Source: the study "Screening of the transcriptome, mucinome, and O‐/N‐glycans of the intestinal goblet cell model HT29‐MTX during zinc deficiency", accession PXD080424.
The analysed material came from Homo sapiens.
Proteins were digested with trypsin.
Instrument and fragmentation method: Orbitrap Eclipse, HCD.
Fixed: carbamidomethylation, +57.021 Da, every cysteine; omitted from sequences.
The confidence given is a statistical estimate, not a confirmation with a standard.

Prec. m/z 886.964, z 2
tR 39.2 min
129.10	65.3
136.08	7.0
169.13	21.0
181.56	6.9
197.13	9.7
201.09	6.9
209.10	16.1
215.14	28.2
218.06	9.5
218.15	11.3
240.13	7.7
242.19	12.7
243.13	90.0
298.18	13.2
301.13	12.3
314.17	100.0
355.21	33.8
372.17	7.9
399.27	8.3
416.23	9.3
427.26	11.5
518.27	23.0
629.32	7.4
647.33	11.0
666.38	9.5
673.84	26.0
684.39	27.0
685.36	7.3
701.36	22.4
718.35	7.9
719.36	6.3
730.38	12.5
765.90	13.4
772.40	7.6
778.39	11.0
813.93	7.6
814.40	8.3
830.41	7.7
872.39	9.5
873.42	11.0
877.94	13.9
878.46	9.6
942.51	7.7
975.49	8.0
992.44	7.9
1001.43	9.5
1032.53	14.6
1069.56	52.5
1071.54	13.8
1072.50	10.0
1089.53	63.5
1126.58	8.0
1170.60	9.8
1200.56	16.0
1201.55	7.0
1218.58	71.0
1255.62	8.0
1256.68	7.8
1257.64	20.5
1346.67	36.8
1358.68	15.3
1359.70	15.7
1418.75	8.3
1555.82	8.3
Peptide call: LEALKEGGGSLAEYHAK
Reliability: 99%
Elemental formula: C78H125N21O26
Theoretical neutral mass: 1771.9105 Da
Explained intensity: 71%
Protein match: Apolipoprotein A-I (APOA1, P15497)
Residues: 201-217
Annotation: y_1-H2O+ at 129.10; imm. Y at 136.08; internal EA at 201.09; internal HA at 209.10; a_2+ at 215.14; y_2+ at 218.15; internal LK at 242.19; b_2+ at 243.13; internal YH at 301.13; b_3+ at 314.17; y_3+ at 355.21; b_4+ at 427.26; y_4+ at 518.27; y_5+ at 647.33; b_6-H2O+ at 666.38; y_13++ at 673.84; b_6+ at 684.39; b_14-NH3++ at 701.36; y_6+ at 718.35; y_14++ at 730.38; y_15++ at 765.90; b_15++ at 778.39; y_7-NH3+ at 814.40; y_16++ at 830.41; parent-NH3++ at 878.46; y_9+ at 975.49; y_10+ at 1032.53; y_11-H2O+ at 1071.54; y_11-NH3+ at 1072.50; y_11+ at 1089.53; y_12-H2O+ at 1200.56; y_12-NH3+ at 1201.55; y_12+ at 1218.58; y_13+ at 1346.67
Likely co-fragmented peptide: GCPVTSTPVTAPSTPSGR (2+, m/z 886.44): b_2+ at 218.06; y_4+ at 416.23; y_8+ at 772.40; y_11+ at 1069.56; y_13+ at 1257.64